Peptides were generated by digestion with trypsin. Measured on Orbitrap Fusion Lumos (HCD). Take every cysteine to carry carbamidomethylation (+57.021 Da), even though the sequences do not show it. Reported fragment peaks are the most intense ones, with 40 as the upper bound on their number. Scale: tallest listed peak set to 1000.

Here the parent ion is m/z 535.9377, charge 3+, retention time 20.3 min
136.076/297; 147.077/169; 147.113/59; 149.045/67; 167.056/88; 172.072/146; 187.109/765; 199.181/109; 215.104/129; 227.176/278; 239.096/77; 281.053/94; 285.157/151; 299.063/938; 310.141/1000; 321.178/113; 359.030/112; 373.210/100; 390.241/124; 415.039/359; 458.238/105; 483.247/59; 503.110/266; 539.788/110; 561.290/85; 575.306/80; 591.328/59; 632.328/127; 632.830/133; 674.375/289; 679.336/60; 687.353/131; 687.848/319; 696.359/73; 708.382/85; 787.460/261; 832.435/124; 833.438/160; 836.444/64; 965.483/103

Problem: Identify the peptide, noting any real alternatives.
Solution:
1) DVQNALEQHLHSSK: very high

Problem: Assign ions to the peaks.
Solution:
ion	m/z
y1	147.113
a2	187.109
b2	215.104
y3	321.178
y4	458.238
y8 2+	483.247
y9 2+	539.788
y10 2+	575.306
y11 2+	632.328
y11 2+ M+1	632.830
y12-H2O 2+	687.353
y12-NH3 2+	687.848
y12 2+	696.359
y6	708.382
y7	836.444
y8	965.483

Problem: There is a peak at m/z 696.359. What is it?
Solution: The peak at m/z 696.359 is the ion y12 2+, which here means the last 12 residues (QNALEQHLHSSK), charge 2+.

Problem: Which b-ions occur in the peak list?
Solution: b2.

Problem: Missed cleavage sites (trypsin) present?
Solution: Missed cleavages: none.

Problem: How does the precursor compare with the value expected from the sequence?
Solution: Calculated m/z 535.9375 implies an error of +0.4 ppm.